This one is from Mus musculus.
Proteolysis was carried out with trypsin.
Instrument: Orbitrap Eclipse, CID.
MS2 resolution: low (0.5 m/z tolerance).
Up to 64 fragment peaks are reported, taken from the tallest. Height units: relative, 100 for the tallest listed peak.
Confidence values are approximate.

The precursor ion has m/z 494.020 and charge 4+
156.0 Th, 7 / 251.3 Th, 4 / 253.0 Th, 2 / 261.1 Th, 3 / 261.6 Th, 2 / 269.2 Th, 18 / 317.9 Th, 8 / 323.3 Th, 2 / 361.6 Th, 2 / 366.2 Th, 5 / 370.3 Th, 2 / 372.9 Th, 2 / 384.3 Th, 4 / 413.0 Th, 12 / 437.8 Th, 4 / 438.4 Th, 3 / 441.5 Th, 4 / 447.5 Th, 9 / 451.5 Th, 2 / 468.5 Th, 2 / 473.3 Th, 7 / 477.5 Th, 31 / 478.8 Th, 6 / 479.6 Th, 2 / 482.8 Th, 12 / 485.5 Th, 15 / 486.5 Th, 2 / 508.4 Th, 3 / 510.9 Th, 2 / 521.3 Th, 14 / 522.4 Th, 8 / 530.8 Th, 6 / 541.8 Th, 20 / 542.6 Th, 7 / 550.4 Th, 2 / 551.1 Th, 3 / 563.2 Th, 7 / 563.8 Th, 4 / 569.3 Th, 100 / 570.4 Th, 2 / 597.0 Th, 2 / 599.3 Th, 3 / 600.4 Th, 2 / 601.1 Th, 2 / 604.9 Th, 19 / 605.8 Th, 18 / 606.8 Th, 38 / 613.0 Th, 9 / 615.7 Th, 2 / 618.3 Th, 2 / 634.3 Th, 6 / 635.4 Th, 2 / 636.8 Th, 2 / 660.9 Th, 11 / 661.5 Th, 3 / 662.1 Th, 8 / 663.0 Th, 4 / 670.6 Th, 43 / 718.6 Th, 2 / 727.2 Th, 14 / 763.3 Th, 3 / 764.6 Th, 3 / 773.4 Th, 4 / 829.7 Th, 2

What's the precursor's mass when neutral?
1972.051 Da. Working: subtract the proton mass 1.00728 from the m/z, then multiply by 4.

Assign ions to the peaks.
156.0: y(1)
269.2: y(2)
384.3: y(3)
521.3: y(4)
634.3: y(5)
317.9: y(5)^2
763.3: y(6)
413.0: b(2)^2
477.5: b(3)^2
541.8: b(4)^2
670.6: b(6)^2
727.2: b(7)^2
569.3: b(9)^3
606.8: b(10)^3
251.3: y(2)-18
366.2: y(3)-18
635.4: y(5) 13C

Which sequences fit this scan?
[TMTpro]-SK[TMTpro]EEQELHDIH
Conf.: 99%